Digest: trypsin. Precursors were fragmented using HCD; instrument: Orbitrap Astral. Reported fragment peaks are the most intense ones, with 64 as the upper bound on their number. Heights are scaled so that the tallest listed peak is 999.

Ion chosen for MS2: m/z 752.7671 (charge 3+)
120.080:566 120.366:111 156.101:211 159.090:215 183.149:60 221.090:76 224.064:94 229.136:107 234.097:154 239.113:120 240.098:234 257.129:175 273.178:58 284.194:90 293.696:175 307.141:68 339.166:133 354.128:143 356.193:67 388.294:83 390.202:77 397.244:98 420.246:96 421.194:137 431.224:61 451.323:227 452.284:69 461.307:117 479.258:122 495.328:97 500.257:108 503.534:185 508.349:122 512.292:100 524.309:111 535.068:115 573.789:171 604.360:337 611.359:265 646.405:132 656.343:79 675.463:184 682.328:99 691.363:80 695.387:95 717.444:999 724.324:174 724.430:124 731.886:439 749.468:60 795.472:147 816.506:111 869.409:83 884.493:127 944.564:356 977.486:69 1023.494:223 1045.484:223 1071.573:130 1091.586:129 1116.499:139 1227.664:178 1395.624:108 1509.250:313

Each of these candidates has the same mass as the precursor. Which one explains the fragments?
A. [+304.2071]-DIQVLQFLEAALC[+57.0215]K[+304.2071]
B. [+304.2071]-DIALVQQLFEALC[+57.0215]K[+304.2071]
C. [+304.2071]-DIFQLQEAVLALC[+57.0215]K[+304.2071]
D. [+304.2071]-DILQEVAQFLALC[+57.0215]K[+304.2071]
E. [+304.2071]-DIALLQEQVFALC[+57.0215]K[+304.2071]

Answer: B
The b and y ion matches total 5 for A, 10 for B, 6 for C, 6 for D and 7 for E.

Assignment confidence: 0.99
Assigned peaks: 120.08 -> imm F, 284.19 -> internal ALV, 356.19 -> internal VQQ, 390.20 -> internal LFE, 420.25 -> b1, 451.32 -> y1, 604.36 -> b3, 611.36 -> y2, 717.44 -> b4, 724.43 -> y3, 795.47 -> y4, 816.51 -> b5, 944.56 -> b6, 1071.57 -> y6